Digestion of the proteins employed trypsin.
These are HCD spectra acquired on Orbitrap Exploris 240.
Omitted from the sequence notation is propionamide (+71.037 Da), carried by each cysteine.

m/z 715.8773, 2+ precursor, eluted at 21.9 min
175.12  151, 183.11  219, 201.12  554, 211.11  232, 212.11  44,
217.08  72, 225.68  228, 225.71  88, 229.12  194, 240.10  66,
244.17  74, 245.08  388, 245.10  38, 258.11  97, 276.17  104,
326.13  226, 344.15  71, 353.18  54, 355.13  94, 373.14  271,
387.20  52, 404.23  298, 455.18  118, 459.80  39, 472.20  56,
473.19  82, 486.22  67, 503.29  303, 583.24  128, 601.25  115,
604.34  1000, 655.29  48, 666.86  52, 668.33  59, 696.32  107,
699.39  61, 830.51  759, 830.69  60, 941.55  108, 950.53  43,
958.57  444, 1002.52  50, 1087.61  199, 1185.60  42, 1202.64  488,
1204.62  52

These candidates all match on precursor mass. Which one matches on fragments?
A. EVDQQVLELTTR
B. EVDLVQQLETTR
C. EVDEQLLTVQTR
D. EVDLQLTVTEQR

C; EVDEQLLTVQTR. Matched fragment ions of the b and y series: 7 for A, 6 for B, 13 for C and 5 for D.

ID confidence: 99%
Ions assigned: [(175.12, "y1+"), (201.12, "a2+"), (211.11, "b2-H2O+"), (217.08, "int DE-CO"), (229.12, "b2+"), (240.10, "int EQ-H2O"), (245.08, "int DE"), (258.11, "int EQ"), (276.17, "y2+"), (326.13, "b3-H2O+"), (344.15, "b3+"), (355.13, "int DEQ-H2O"), (373.14, "int DEQ"), (387.20, "y3-NH3+"), (404.23, "y3+"), (455.18, "b4-H2O+"), (472.20, "int VDEQ"), (473.19, "b4+"), (503.29, "y4+"), (583.24, "b5-H2O+"), (601.25, "b5+"), (604.34, "y5+"), (696.32, "b6-H2O+"), (830.51, "y7+"), (941.55, "y8-NH3+"), (958.57, "y8+"), (1087.61, "y9+"), (1185.60, "y10-NH3+"), (1202.64, "y10+")]